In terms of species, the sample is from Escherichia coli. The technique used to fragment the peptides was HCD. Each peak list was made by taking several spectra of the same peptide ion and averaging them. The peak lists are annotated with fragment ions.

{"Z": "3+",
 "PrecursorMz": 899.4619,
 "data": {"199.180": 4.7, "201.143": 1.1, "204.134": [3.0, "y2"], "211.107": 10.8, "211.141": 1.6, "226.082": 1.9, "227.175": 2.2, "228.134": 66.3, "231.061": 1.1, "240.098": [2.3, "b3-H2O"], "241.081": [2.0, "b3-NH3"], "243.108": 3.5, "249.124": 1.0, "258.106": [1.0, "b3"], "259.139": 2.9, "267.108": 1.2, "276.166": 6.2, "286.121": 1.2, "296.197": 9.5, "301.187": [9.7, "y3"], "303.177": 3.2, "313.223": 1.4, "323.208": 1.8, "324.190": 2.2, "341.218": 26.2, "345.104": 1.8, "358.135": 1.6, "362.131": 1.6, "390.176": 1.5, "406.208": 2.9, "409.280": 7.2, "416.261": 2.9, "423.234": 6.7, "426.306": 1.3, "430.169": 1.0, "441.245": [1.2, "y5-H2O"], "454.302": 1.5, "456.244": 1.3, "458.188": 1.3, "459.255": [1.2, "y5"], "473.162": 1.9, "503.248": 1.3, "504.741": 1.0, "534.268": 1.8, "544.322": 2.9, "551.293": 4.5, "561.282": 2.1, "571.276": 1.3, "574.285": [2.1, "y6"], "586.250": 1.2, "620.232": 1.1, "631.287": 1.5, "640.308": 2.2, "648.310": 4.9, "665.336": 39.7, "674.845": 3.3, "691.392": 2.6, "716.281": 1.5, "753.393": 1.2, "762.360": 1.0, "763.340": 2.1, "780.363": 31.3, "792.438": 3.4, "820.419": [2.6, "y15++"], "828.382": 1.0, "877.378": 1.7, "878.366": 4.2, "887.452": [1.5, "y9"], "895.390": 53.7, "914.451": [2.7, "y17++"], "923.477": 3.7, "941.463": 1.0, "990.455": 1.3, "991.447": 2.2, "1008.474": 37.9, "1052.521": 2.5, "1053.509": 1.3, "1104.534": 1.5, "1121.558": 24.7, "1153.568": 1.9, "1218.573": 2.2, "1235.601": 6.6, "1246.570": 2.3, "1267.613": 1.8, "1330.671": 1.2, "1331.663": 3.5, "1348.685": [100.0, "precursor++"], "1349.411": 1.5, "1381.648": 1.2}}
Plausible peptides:
#1 AN(deam)AKAAAAAKGMPLYEHIAELN(deam)GTPGK: 90%
Mods: deamidation on N2 and deamidation on N22 | Chemical formula: C118H190N32O38S | Explained intensity: 22% | Taxon: Escherichia coli